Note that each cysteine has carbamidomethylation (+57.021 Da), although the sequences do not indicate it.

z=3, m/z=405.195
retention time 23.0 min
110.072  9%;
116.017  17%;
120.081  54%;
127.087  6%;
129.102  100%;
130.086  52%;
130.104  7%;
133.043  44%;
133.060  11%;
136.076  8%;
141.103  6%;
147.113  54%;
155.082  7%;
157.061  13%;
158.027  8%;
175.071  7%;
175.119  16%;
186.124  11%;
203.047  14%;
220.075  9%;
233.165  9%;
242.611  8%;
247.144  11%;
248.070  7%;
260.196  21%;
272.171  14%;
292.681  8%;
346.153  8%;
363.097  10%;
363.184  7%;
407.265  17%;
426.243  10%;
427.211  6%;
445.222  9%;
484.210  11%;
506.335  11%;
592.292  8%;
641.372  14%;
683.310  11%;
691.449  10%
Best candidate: CSDCGKVFLK, 99%
Modifications: only the fixed ones
Share of listed intensity explained: 67%
Peak annotations:
110.072  9% (unassigned);
116.017  17% (unassigned);
120.081  54% (Imm-F);
127.087  6% (unassigned);
129.102  100% (y1-H2O);
130.086  52% (y1-NH3);
130.104  7% (y1-H2O isotope);
133.043  44% (a1);
133.060  11% (unassigned);
136.076  8% (unassigned);
141.103  6% (unassigned);
147.113  54% (y1);
155.082  7% (unassigned);
157.061  13% (unassigned);
158.027  8% (unassigned);
175.071  7% (unassigned);
175.119  16% (unassigned);
186.124  11% (internal-GK);
203.047  14% (unassigned);
220.075  9% (a2);
233.165  9% (unassigned);
242.611  8% (unassigned);
247.144  11% (internal-VF);
248.070  7% (b2);
260.196  21% (y2);
272.171  14% (unassigned);
292.681  8% (unassigned);
346.153  8% (internal-CGK);
363.097  10% (b3);
363.184  7% (unassigned);
407.265  17% (y3);
426.243  10% (y7 2+);
427.211  6% (unassigned);
445.222  9% (internal-CGKV);
484.210  11% (unassigned);
506.335  11% (y4);
592.292  8% (unassigned);
641.372  14% (unassigned);
683.310  11% (unassigned);
691.449  10% (y6)

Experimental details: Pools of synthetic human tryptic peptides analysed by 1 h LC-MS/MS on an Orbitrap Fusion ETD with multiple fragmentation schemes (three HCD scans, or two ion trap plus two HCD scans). Sample conditions: run type: standard. Fragmentation by HCD. The sample consists of synthetic peptides.